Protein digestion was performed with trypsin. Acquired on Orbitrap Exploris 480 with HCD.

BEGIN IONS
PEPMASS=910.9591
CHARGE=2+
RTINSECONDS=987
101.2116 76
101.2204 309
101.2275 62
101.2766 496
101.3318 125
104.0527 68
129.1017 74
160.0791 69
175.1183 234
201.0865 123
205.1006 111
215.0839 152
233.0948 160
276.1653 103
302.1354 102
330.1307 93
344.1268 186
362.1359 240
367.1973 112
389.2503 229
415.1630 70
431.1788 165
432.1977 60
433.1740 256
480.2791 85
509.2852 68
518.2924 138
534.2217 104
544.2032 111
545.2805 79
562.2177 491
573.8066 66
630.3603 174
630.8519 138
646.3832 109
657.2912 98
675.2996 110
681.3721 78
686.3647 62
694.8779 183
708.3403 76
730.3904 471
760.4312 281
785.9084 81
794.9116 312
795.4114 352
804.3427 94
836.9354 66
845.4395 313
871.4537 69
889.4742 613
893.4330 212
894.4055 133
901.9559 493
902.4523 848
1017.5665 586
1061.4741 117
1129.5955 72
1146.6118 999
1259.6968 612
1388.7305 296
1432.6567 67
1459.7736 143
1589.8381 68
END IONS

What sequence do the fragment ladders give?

Neutral mass 1819.904 Da (precursor m/z 910.9591, 2+).

In the y series, reading runs from the C-terminus and begins at water plus a proton (19.018):
y1 175.1183: +156.1005 = R
y2 276.1653: +101.0470 = T
y3 389.2503: +113.0850 = L/I
y4 518.2924: +129.0421 = E
y5 646.3832: +128.0908 = K
y6 760.4312: +114.0480 = N
y7 889.4742: +129.0430 = E
y8 1017.5665: +128.0923 = K
y9 1146.6118: +129.0453 = E
y10 1259.6968: +113.0850 = L/I
y11 1388.7305: +129.0337 = E
y12 1459.7736: +71.0431 = A
From the final y ion to the whole peptide (MH+): 361.14 = a gap, not read here

The b-ion series, read from the N-terminus, with a start of 1.007 (one proton):
b2 233.0948: +232.0875 = tentatively M + T, order unknown
b3 362.1359: +129.0411 = E
b4 433.1740: +71.0381 = A
b5 562.2177: +129.0437 = E
b6 675.2996: +113.0819 = L/I
b7 804.3427: +129.0431 = E
b9 1061.4741: +257.1314 = tentatively A + W, or E + K, or R + T, order unknown
b ion 1432.6567: +371.1826 = a gap, not read here
How far from the last b ion to MH+ minus water? 370.24 = a gap, not read here

Putting the steps together: <232.0875>EAELEKENKELTR. This is not a full sequence. L is written for L/I.

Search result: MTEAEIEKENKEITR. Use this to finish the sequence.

232.0875 Da is MT, whose residues add up to 232.088.
Calculated mass 1819.899 Da; observed 1819.904 Da.

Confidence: 99%
Labelled peaks: 175.1183 y1; 276.1653 y2; 389.2503 y3; 518.2924 y4; 646.3832 y5; 760.4312 y6; 889.4742 y7; 1017.5665 y8; 509.2852 y8++; 1146.6118 y9; 573.8066 y9++; 1259.6968 y10; 1388.7305 y11; 694.8779 y11++; 1459.7736 y12; 730.3904 y12++; 794.9116 y13++; 845.4395 y14++; 233.0948 b2; 362.1359 b3; 433.1740 b4; 562.2177 b5; 675.2996 b6; 804.3427 b7; 1061.4741 b9; 1432.6567 b12; 871.4537 y7-H2O; 1129.5955 y9-NH3; 686.3647 y11-NH3++; 785.9084 y13-H2O++; 215.0839 b2-H2O; 344.1268 b3-H2O; 415.1630 b4-H2O; 544.2032 b5-H2O; 657.2912 b6-H2O; 205.1006 a2; 534.2217 a5; 901.9559 precursor-H2O++; 902.4523 precursor-NH3++; 201.0865 internal-EA; 302.1354 internal-TEA; 330.1307 internal-EAE; 431.1788 internal-TEAE; 104.0527 imm(M); 795.4114 y13++ isotope